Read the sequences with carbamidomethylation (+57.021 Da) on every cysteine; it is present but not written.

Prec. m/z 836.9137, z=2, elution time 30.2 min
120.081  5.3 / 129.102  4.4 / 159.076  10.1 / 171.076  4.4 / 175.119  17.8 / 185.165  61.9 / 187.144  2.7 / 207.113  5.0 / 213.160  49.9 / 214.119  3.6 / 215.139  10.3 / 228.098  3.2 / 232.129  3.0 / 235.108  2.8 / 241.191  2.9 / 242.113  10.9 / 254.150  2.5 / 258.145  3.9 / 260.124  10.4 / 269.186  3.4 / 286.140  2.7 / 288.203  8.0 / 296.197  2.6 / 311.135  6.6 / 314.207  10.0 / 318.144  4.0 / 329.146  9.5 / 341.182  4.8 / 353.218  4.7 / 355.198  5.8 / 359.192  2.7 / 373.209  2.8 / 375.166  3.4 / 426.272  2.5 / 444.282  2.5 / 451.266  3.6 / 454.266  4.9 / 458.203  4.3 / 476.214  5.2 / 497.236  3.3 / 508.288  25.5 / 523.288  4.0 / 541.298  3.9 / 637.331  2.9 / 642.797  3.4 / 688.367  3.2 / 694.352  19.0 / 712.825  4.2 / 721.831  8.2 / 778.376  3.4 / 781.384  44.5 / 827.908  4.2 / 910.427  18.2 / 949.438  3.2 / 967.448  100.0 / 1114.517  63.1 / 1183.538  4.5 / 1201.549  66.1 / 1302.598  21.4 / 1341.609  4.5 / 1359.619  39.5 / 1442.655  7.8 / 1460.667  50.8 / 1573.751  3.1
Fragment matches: 967.448 (y_9), 1201.549 (y_11), 1114.517 (y_10), 185.165 (a_2), 1460.667 (y_14), 213.160 (b_2), 781.384 (y_7), 1359.619 (y_13), 508.288 (y_4), 1302.598 (y_12), 694.352 (y_6), 910.427 (y_8), 175.119 (y_1), 242.113 (internal TGT-18), 260.124 (internal TGT), 215.139 (internal LT), 159.076 (internal TG), 314.207 (b_3), 721.831 (y_14-18^2), 288.203 (y_2), 1442.655 (y_14-18), 120.081 (Imm-F), 207.113 (internal SF-28), 454.266 (b_5-18), 353.218 (b_4-18), 1183.538 (y_11-18), 1341.609 (y_13-18), 827.908 (p-18^2), 541.298 (b_6-18), 451.266 (y_3), 642.797 (y_12-18^2), 778.376 (y_15-18^2), 688.367 (b_7-18), 949.438 (y_9-18), 1573.751 (y_15), 637.331 (y_5), 373.209 (internal LTGT), 235.108 (internal SF), 187.144 (internal LT-28), 296.197 (b_3-18)
ID: VLTGTSFGESGEGYLR
P(correct): 99%
Formula: C73H113N19O26; Theoretical neutral mass: 1671.8104 Da; Mass error: +1.5 ppm; Matched intensity: 88%; Bond coverage: 15 of 15; Protein match: Aminotransferase (COPRO5265_1194, B5Y9Q5); Protein's organism: Coprothermobacter proteolyticus

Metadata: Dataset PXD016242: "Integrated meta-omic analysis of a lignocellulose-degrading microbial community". Recorded for this sample: organism: SEM1b microbial consortium (Ruminiclostridium thermocellum, Coprothermobacter proteolyticus, Methanothermobacter thermautotrophicus and others); material: cells from culture; medium: spruce cellulose medium; time: 38 h. Enzyme used for proteolysis: trypsin. Instrument: Q Exactive; fragmentation: HCD.